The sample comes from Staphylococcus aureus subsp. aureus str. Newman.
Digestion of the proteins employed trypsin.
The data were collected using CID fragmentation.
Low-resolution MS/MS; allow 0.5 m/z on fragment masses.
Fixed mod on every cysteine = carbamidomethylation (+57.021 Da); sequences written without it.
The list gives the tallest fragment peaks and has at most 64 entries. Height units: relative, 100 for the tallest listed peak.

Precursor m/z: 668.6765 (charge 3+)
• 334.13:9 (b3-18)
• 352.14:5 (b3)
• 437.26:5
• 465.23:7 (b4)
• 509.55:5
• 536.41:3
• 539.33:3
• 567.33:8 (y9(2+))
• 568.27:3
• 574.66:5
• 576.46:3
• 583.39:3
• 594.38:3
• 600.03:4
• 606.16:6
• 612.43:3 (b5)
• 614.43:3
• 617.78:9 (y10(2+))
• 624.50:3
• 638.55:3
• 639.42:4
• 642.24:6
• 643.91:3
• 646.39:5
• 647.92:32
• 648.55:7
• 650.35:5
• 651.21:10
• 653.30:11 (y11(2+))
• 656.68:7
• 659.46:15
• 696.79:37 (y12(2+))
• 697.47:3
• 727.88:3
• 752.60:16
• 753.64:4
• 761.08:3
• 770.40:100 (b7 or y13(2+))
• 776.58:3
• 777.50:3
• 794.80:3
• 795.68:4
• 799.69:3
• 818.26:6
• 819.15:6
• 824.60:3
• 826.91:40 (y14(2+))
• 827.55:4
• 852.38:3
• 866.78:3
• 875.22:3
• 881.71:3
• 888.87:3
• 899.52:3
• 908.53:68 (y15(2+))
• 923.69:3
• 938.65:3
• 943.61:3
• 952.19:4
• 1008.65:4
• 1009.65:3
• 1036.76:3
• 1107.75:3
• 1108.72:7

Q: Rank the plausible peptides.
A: {"TSYLFSATDNIENNIK[Label:13C(6)15N(2)]R[Label:13C(6)15N(4)]": "confident, 99%"}

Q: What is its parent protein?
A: Peptidase M16 family protein (NWMN_1188, A0A0H3K8A8), residues 101 to 117.